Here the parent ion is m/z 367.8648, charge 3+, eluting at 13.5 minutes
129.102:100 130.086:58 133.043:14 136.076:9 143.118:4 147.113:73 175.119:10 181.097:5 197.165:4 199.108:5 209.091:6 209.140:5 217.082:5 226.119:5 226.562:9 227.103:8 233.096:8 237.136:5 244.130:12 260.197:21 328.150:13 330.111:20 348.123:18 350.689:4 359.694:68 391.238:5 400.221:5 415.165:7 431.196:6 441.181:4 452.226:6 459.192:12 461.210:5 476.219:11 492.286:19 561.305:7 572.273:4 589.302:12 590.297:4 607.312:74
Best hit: not identified
Observed mass: 1100.573 Da

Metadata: The biological source of the sample is Fervidobacterium pennivorans DSM 9078. Digestion was done with trypsin. Recorded on Orbitrap Exploris 480.